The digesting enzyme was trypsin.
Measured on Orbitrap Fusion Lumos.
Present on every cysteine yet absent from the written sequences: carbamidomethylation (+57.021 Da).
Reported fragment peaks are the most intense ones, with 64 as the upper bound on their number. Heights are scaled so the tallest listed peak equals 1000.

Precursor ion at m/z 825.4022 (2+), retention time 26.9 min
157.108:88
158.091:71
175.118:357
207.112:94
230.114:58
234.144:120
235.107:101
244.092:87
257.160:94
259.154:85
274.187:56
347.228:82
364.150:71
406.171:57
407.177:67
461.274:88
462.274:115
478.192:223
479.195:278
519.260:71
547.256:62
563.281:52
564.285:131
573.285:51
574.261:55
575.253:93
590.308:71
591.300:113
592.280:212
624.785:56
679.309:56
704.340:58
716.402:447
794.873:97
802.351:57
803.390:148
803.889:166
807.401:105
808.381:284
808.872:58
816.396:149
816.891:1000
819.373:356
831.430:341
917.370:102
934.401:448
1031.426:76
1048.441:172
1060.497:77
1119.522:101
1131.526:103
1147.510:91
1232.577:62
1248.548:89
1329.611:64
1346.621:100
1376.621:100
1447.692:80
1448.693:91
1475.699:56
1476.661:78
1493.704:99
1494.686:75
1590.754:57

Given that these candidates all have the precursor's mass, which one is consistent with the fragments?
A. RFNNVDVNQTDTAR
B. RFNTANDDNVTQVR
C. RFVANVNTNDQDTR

B

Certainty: confident
Fragment annotation:
816.89: parent-NH3^2+
934.40: b8
716.40: y6
175.12: y1
819.37: b7
831.43: y7
1048.44: b9
816.40: parent-H2O^2+
1131.53: y10
917.37: b8-NH3
1119.52: a10
1376.62: b12
1346.62: y12
1493.70: y13
257.16: y2-NH3
1147.51: b10
1448.69: a13 M+1
1248.55: b11
157.11: y1-H2O
1447.69: a13
1476.66: y13-NH3
1060.50: y9
1031.43: b9-NH3
590.31: b5
519.26: b4
158.09: y1-NH3
1329.61: y12-NH3
1232.58: y11
704.34: b6
230.11: int. TQ
802.35: b7-NH3
624.79: b11^2+
274.19: y2
1475.70: b13
574.26: b10^2+
573.29: b5-NH3